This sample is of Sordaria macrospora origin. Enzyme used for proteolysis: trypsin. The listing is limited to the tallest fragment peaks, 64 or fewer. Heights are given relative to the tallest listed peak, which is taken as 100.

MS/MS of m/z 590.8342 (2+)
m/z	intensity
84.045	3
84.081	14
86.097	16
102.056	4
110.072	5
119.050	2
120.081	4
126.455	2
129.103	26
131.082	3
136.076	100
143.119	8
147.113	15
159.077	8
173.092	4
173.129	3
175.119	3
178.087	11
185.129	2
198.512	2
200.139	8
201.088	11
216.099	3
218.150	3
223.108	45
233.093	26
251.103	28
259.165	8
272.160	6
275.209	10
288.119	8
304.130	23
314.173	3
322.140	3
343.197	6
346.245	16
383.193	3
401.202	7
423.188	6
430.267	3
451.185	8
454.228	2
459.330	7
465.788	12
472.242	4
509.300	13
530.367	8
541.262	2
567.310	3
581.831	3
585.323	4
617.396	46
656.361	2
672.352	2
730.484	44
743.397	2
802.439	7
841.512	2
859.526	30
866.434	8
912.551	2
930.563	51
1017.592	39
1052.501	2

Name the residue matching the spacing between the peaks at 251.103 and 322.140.
The separation is 71.037, consistent with alanine (A) at residue mass 71.037.

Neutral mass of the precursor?
Mass (neutral) 1179.654 Da, computed as (m/z − 1.00728) × 2.

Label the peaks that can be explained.
147.113: y1 +K | 275.209: y2 +K | 346.245: y3 +A | 459.330: y4 +I | 530.367: y5 +A | 617.396: y6 +S | 730.484: y7 +L | 859.526: y8 +E | 430.267: y8++ | 930.563: y9 +A | 465.788: y9++ | 1017.592: y10 +S | 509.300: y10++ | 251.103: b2 +YS | 322.140: b3 +A | 451.185: b4 +E | 129.103: y1-H2O | 841.512: y8-H2O | 912.551: y9-H2O | 233.093: b2-H2O | 304.130: b3-H2O | 223.108: a2 | 423.188: a4 | 581.831: parent-H2O++ | 131.082: SA-CO internal | 159.077: SA internal | 173.092: AE-CO internal | 185.129: AI internal | 200.139: AK internal | 201.088: AE internal | 272.160: LSA internal | 288.119: SAE internal | 314.173: AEL internal | 343.197: SAIA internal | 401.202: SAEL internal | 84.045: imm(E-H2O) | 84.081: imm(K-NH3) | 86.097: imm(L/I) | 102.056: imm(E) | 136.076: imm(Y)

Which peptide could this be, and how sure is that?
{"YSAELSAIAKK": "99%"}

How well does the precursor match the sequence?
Calculation gives m/z 590.8322, hence an error of +3.3 ppm.

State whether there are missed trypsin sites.
Number missed: 1, directly after K10.

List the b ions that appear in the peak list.
b2, b3 and b4.

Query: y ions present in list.
y1, y2, y3, y4, y5, y6, y7, y8, y9 and y10.